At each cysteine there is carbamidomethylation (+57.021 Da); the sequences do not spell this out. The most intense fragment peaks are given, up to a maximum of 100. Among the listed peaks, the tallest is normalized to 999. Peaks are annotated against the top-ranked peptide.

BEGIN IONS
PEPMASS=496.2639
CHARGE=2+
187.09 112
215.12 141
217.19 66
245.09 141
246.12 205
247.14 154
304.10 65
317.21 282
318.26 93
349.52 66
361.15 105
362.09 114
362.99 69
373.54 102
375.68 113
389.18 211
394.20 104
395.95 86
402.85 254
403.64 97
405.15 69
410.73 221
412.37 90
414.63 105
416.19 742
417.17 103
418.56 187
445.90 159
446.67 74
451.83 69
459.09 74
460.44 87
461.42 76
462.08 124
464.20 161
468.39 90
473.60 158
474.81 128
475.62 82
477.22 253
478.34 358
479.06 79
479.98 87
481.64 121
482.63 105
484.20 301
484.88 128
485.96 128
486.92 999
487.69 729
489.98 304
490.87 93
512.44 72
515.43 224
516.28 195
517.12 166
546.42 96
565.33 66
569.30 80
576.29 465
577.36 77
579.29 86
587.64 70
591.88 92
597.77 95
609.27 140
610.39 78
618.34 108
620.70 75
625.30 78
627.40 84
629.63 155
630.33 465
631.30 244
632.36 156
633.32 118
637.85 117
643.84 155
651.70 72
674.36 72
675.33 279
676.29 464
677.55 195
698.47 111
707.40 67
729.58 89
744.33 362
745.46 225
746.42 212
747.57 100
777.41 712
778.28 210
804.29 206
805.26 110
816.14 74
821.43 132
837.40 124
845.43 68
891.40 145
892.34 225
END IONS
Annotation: 187.09 a2, 215.12 b2, 246.12 y2, 317.21 y3, 362.09 b3, 416.19 y4, 417.17 y4 13C, 459.09 b4-H2O, 477.22 b4, 486.92 precursor-H2O^2+, 515.43 y5, 576.29 b5, 577.36 b5 13C, 630.33 y6, 631.30 y6 13C, 675.33 b6, 777.41 y7, 778.28 y7 13C
Rank 1: VDFDVVAAR
Conf.: 99%
Elemental formula: C44H70N12O14 | Calculated monoisotopic mass: 990.5134 Da | Matched intensity: 33% | Protein match: Peptidyl-prolyl cis-trans isomerase (KP509_17G056700, A0A8T2SVA3) | Organism: Ceratopteris richardii | Observed mass: 990.513 Da

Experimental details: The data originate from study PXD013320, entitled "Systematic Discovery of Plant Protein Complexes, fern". Sample origin: Ceratopteris richardii. Enzymatic digestion was performed using trypsin. The mass spectrometer used for acquisition was Orbitrap Fusion. Low-resolution MS/MS; allow 0.5 m/z on fragment masses.